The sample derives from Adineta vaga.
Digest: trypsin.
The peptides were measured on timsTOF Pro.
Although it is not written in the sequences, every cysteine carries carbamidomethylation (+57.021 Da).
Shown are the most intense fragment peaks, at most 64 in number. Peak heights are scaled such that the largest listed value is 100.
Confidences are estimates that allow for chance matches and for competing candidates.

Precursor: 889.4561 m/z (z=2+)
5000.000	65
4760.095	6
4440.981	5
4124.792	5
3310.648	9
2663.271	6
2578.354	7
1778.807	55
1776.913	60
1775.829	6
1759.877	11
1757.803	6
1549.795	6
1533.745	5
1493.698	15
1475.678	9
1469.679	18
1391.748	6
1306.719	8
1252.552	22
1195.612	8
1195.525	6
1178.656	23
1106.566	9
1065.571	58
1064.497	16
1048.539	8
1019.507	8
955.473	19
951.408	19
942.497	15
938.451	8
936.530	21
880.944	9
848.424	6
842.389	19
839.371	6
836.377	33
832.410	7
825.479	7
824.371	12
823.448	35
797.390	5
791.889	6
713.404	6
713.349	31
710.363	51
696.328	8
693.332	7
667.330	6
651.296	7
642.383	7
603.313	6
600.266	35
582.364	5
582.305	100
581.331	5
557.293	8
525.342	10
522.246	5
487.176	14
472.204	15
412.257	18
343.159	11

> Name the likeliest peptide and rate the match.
{"INDEQIELLQPYFR": "confident, 99%"}

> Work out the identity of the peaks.
582.31 y4, 710.36 y5, 823.45 y6, 936.53 y7, 1065.57 y8, 1178.66 y9, 1306.72 y10, 343.16 b3, 472.20 b4, 600.27 b5, 713.35 b6, 842.39 b7, 955.47 b8, 693.33 y5-NH3, 1048.54 y8-NH3, 1533.75 y12-NH3, 824.37 b7-H2O, 938.45 b8-NH3, 880.94 p-NH3++, 487.18 internal-NDEQ

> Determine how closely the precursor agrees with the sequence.
The m/z calculates to 889.4596, so the error is -3.9 ppm.

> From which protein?
AAA+ ATPase domain-containing protein (XAT740_LOCUS13847, A0A814HN76, Adineta ricciae), residues 3462 to 3475; number of other genes with the same peptide: 9.

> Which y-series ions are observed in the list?
y4, y5, y6, y7, y8, y9 and y10.

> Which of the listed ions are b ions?
b3, b4, b5, b6, b7 and b8.